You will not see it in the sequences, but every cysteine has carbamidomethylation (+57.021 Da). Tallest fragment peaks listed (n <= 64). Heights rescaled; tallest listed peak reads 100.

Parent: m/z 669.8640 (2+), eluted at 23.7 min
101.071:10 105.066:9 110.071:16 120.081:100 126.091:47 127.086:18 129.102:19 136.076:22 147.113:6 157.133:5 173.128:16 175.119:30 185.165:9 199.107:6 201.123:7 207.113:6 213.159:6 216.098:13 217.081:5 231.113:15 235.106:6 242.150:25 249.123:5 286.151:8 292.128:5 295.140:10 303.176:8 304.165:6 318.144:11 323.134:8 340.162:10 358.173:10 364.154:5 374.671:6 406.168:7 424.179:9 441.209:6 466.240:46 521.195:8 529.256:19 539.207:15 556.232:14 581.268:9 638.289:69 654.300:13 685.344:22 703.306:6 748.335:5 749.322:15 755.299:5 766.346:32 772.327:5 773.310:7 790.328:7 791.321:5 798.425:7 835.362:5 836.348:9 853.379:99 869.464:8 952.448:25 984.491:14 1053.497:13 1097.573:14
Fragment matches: 175.12: y1 | 529.26: y4 | 685.34: y6 | 798.43: y7 | 869.46: y8 | 984.49: y9 | 1097.57: y10 | 242.15: b2 | 126.09: immonium K(ac)-NH3
Candidate: AK[+42.0106]LDAIGVPCPR
Probability: 90%
Modified residues: acetylation on K2 | Molecular formula: C58H99N17O17S | Error: +0.7 ppm | Explained intensity: 18% | Source protein: N5-carboxyaminoimidazole ribonucleotide synthase (purK, Q8CJX8) | Position in protein: 135-146 | Organism: Streptomyces coelicolor | Order not fixed by the main ion series: A1-K2, G7-V8, P9-P11

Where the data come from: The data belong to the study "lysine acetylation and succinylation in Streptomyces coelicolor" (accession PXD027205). Sample source (organism): Streptomyces coelicolor. Sample details: strain: M145; material: mycelium cells; medium: TSB with 50 mM glucose; time: log phase, 2 days. Peptides were produced with trypsin as the protease. Peptides were fragmented with HCD and the spectra were recorded on Q Exactive HF-X.